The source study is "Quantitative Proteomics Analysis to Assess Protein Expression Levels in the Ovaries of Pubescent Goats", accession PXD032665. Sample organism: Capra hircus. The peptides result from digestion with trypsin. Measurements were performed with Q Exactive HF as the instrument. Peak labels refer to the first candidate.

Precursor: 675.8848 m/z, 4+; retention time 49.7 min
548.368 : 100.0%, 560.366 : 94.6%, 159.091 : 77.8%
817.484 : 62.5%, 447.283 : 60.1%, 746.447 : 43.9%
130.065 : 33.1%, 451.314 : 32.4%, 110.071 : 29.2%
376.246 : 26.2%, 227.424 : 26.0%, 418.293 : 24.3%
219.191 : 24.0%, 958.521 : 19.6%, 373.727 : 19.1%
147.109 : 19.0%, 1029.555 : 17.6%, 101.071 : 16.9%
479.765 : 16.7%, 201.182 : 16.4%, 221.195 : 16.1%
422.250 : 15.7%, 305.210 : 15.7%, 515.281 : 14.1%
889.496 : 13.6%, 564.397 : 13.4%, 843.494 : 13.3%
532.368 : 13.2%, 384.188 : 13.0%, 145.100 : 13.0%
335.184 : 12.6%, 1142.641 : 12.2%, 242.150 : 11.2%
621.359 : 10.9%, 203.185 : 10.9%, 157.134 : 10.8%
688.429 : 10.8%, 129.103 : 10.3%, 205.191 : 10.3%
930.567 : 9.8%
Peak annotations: 101.071 = Q immonium, 110.071 = H immonium, 159.091 = W immonium, 242.150 = int LQ, 305.210 = intact tag, 376.246 = b1, 422.250 = y5++, 447.283 = b2, 451.314 = y1, 479.765 = y6++, 515.281 = y7++, 532.368 = a3, 548.368 = y2, 560.366 = b3, 621.359 = y9++, 746.447 = b4, 817.484 = b5, 843.494 = y5, 930.567 = b6, 958.521 = y6, 1029.555 = y7, 1142.641 = y8
Candidates: {"[+304.2054]-AALWALQGGTSVVIAN[+0.9840]GTHPK[+304.2054]": "confident"}
Formula: C108[13C]14H198N32[15N]2O34
Monoisotopic mass: 2699.5220 Da
Mass error: -4.4 ppm
Share of listed intensity explained: 71%